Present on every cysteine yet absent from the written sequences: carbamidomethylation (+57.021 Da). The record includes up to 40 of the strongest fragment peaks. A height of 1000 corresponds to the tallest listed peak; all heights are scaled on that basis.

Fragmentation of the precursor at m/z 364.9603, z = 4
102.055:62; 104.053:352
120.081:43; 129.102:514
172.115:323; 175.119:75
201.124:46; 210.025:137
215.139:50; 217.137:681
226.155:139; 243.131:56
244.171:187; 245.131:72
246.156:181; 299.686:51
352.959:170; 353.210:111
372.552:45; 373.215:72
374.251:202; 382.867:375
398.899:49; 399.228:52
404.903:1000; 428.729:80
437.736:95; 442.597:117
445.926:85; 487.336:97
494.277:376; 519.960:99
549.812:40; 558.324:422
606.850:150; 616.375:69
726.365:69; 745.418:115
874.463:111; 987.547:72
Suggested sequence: MLPKLEEELKAR [confident]
Modified residues: none
Formula: C64H113N17O19S
Mass error: +0.1 ppm
Intensity explained: 70%
From protein: Protein regulator of cytokinesis 1 (PRC1, O43663)
Protein positions: 398-409
Protein's organism: Homo sapiens
Measured neutral mass: 1455.812 Da
Ion assignments: y_1 (175.12), y_2 (246.16), y_3 (374.25), y_4 (487.34), y_4 2+ (244.17), y_5 (616.38), y_6 (745.42), y_6 2+ (373.22), y_7 (874.46), y_7 2+ (437.74), y_8 (987.55), y_8 2+ (494.28), y_9 2+ (558.32), y_9 3+ (372.55), y_10 2+ (606.85), y_10 3+ (404.90), y_11 3+ (442.60), b_2 (245.13), y_5-H2O 2+ (299.69), y_7-H2O 2+ (428.73), y_9-NH3 2+ (549.81), a_2 (217.14), PK internal (226.16), PKLEEE internal (726.37), immonium E (102.06), immonium M (104.05)

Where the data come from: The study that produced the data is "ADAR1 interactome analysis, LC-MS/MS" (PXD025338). The biological material was derived from Homo sapiens. Sample conditions: strain: HEK-293T; material: cells. Proteolytic enzyme: trypsin. The instrument in this experiment was Q Exactive; ions were fragmented by HCD.